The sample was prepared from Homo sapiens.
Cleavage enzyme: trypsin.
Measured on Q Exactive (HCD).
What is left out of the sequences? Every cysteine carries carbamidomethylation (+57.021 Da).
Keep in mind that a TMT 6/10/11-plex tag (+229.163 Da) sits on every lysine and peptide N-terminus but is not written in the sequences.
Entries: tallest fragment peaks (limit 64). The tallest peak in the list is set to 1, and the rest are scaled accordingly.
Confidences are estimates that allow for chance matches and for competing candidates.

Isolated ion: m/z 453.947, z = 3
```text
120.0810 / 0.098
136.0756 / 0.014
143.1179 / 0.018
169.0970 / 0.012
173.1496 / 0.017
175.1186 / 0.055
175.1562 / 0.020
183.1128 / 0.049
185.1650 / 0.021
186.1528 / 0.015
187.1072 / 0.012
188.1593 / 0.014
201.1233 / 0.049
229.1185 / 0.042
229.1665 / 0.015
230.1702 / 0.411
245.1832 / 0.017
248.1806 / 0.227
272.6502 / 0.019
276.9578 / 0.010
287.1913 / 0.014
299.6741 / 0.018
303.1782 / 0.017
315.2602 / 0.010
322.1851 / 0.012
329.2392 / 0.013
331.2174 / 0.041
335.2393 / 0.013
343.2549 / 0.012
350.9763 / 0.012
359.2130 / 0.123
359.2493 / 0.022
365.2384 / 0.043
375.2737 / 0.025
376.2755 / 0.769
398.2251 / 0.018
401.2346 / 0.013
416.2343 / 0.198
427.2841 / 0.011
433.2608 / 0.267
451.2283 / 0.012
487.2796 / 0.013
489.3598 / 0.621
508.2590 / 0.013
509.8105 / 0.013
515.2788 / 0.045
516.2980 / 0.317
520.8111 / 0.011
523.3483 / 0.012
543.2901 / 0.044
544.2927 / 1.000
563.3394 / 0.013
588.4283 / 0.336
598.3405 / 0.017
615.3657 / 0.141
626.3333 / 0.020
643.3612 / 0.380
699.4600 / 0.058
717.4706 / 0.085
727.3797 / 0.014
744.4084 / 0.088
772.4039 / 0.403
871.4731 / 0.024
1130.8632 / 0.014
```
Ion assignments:
201.1233 → internal VE-CO
229.1185 → internal VE
230.1702 → cleaved tag
245.1832 → y2^2
331.2174 → a1
359.2130 → b1
359.2493 → y1-NH3
376.2755 → y1
398.2251 → b2-H2O
416.2343 → b2
489.3598 → y2
516.2980 → a3
544.2927 → b3
588.4283 → y3
615.3657 → a4
626.3333 → b4-NH3
643.3612 → b4
699.4600 → y4-H2O
717.4706 → y4
744.4084 → a5
772.4039 → b5
871.4731 → b6
Sequence: EGQVEVLK [99%]
Modifications: only the fixed ones
Backbone bonds with an ion: 7 of 7
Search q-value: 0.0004
Source protein: Caveolae-associated protein 1 (CAVIN1, Q6NZI2)
Species: Homo sapiens
Residues the ladder does not order: none